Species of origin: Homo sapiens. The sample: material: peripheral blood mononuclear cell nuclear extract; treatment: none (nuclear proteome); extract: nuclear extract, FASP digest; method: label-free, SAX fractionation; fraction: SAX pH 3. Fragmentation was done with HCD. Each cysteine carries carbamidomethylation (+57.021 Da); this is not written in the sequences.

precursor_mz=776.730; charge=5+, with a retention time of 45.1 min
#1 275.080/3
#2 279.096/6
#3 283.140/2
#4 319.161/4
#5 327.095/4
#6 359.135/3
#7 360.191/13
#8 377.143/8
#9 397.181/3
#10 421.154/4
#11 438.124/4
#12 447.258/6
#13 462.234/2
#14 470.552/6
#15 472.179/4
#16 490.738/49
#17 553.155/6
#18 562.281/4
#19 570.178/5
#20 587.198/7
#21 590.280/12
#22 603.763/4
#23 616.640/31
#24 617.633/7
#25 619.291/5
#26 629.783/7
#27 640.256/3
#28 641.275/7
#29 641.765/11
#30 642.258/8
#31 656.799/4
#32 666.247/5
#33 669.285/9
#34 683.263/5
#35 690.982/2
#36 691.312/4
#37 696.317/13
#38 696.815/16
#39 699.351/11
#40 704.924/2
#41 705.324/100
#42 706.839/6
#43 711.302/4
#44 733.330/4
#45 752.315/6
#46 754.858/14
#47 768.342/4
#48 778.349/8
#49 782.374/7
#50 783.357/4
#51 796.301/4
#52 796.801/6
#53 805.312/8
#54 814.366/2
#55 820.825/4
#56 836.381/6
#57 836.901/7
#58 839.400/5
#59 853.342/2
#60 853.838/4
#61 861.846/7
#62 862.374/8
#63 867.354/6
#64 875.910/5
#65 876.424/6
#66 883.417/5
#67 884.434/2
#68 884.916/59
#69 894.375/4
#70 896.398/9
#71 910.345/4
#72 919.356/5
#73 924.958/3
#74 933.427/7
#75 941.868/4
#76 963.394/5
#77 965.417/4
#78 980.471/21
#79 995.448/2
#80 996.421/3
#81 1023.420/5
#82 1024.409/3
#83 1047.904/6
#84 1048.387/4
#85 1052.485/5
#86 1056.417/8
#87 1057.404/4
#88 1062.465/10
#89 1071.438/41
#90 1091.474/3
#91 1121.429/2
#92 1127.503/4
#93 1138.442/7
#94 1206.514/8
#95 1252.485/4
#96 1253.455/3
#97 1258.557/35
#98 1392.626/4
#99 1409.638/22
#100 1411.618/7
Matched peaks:
y3 +DGK: 319.161
y4 +K: 447.258
y5 +D: 562.281
y6 +H: 699.351
y7 +D: 814.366
y10 +NQA: 1127.503
y12(2+) +NA: 656.799
y13 +P: 1409.638
y13(2+): 705.324
y13(3+): 470.552
y14(2+) +V: 754.858
y15(2+) +Y: 836.381
y16(2+) +P: 884.916
y16(3+): 590.280
b4: 472.179
b5 +D: 587.198
b11: 1253.455
b14(2+) +QNN: 805.312
b15(2+) +L: 861.846
b16(2+) +D: 919.356
b18(2+) +NC: 1056.417
y9-H2O: 995.448
y9-NH3: 996.421
y13-NH3: 1392.626
y13-H2O(2+): 696.317
y13-NH3(2+): 696.815
y16-H2O(2+): 875.910
b3-NH3: 327.095
b5-NH3: 570.178
b6-NH3: 683.263
b14-H2O(2+): 796.301
b14-NH3(2+): 796.801
b15-NH3(2+): 853.342
b16-H2O(2+): 910.345
b18-NH3(2+): 1047.904
internal-NC: 275.080
internal-PNA: 283.140
internal-PYV: 360.191
internal-PNAN: 397.181
internal-CPY: 421.154
Proposed sequence: DNNQDIDEDGHQNNLDNCPYVPNANQADHDKDGK
ID confidence: 99%
Chemical formula: C155H231N51O65S | Monoisotopic mass: 3878.6059 Da | Intensity explained: 46% | Protein: Thrombospondin-1 (THBS1, P07996) | Species: Homo sapiens | Measured neutral mass: 3878.614 Da | Residues whose order the peaks leave open: D1-Q4, I6-H11, Q12-N14, N17-C18, N23-A24, N25-A27, D32-K34